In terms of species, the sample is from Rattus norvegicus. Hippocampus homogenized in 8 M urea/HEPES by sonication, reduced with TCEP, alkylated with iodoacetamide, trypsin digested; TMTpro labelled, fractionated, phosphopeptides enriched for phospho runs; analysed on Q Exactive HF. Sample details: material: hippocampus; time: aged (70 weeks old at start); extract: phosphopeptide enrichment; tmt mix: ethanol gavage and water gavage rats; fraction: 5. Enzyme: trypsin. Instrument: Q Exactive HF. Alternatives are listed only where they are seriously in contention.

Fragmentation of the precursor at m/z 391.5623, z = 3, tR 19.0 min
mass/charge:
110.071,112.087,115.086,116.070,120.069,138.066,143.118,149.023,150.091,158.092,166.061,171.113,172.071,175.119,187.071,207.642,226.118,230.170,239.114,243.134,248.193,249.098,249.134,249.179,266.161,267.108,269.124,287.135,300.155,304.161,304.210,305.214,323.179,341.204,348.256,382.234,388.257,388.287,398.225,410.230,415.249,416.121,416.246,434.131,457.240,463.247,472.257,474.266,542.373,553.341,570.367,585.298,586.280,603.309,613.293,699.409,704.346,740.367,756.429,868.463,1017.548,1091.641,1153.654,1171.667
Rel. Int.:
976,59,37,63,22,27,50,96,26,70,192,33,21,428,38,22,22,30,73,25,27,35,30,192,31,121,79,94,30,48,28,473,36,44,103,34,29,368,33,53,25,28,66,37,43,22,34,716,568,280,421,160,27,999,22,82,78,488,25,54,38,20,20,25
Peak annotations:
y1 +R: 175.119
y2 +E: 304.161
y4 +GL: 474.266
y5 +E: 603.309
y6 +H: 740.367
b2 +K(tmtpro)H: 570.367
b3 +E: 699.409
b4 +G: 756.429
y1-NH3: 158.092
y2-NH3: 287.135
y4-NH3: 457.240
y5-H2O: 585.298
y5-NH3: 586.280
b2-NH3: 553.341
b3-H2O^2: 341.204
a2: 542.373
int(GL-CO): 143.118
int(GL): 171.113
int(EG): 187.071
int(HE-CO): 239.114
int(LE): 243.134
int(HE-H2O): 249.098
int(HE): 267.108
int(EGL): 300.155
immonium H: 110.071
immonium R-NH3: 112.087
intact tag: 305.214
Peptide: K(tmtpro)HEGLER 95%
Elemental formula: C44[13C]7H86N14[15N]2O15 | Calculated monoisotopic mass: 1171.6634 Da | Explained intensity: 76% | Backbone bonds with an ion: 6 of 6 | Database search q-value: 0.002